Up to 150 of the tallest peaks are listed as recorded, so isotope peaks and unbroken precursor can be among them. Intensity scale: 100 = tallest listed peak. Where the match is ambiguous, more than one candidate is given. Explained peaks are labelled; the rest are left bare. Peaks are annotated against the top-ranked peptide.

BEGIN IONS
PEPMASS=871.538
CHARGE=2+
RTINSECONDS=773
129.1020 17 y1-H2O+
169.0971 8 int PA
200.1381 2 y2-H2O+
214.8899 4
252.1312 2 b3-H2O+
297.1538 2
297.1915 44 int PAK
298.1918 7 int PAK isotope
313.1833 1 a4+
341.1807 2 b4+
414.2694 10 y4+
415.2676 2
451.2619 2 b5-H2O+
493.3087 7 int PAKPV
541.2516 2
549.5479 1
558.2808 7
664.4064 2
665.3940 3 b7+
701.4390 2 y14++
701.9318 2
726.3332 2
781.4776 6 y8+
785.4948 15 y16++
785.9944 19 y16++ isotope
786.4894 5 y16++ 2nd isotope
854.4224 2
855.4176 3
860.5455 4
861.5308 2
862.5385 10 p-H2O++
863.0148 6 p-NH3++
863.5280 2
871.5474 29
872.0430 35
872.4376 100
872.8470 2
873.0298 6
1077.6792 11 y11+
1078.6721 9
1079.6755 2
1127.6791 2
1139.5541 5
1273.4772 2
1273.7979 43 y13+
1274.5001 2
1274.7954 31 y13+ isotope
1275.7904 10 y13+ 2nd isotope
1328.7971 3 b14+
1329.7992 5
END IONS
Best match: ATPAKPVPAKPAAKPVAK [fairly high, 90%]
Mods: none; Elemental formula: C81H140N22O20; Calculated mass: 1741.0614 Da; Protein match: Uncharacterized protein (100117990, A0A7M7HCH8); Location: 262-279; Measured neutral mass: 1741.061 Da; Residues whose order the peaks leave open: A1-T2, P3-A4, P6-V7, P8-K10, P11-K14, P15-K18

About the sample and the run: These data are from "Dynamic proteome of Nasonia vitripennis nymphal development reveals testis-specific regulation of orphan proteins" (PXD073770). The sample was taken from Nasonia vitripennis. Digestion protease: trypsin. Measured on Q Exactive HF.